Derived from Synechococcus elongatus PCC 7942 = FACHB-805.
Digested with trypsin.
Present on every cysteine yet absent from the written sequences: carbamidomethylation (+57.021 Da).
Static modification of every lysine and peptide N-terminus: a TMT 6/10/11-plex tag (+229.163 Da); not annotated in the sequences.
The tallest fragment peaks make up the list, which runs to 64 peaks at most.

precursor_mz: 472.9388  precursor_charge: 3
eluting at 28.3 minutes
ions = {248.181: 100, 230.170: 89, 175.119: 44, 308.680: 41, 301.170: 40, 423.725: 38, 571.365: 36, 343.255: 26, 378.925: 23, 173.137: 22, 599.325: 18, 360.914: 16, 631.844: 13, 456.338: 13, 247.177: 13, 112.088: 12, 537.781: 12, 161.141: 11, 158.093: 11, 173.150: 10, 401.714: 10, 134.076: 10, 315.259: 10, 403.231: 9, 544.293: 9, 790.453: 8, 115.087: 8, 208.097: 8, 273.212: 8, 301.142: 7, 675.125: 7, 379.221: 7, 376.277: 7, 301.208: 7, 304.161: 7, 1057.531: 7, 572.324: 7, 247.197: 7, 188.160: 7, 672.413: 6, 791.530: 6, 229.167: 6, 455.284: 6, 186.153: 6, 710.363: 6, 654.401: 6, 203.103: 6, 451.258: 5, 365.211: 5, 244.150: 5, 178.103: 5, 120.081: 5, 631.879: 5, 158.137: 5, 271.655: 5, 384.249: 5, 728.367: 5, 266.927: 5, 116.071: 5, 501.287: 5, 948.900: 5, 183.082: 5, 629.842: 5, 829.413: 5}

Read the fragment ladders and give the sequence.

With m/z 472.9388 and charge 3+, the precursor has a neutral mass of 1415.795 Da.

y series | from C-terminus | start H2O + H+ (19.018):
y1 175.119: +156.101 = R
y2 304.161: +129.042 = E
y3 403.231: +99.070 = V
Remaining mass between the last y ion and MH+: 1013.57 = residues left unassigned

b series, read from the N-terminus, starting from a proton (1.007):
b1 343.255: +342.248 = L/I with the terminal +229.16
b2 456.338: +113.083 = L/I
b3 571.365: +115.027 = D
b4 672.413: +101.048 = T

The complement of y 403.231 lies 342.17 from b 672.413: a mass that would fit R + W

From these steps alone: LLDT{342.17}VER. Mass does not tell L from I, so L stands for either.

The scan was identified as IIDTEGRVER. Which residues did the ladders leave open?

342.17: EGR, 342.165 by calculation
Calculated mass 1415.794 Da; observed 1415.795 Da.

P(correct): 99%
Peak annotations: whole tag 230.170, y(1) 175.119, y(5) 2+ 308.680, y(7) 2+ 423.725, b(3) 571.365, b(1) 343.255, y(5)-NH3 599.325, b(2) 456.338, immonium R-NH3 112.088, y(9) 2+ 537.781, y(1)-NH3 158.093, a(1) 315.259, y(3) 403.231, y(2) 304.161, y(9)-NH3 1057.531, b(4) 672.413, b(4)-H2O 654.401, y(4)-NH3 2+ 271.655, y(6)-NH3 728.367, y(7)-NH3 829.413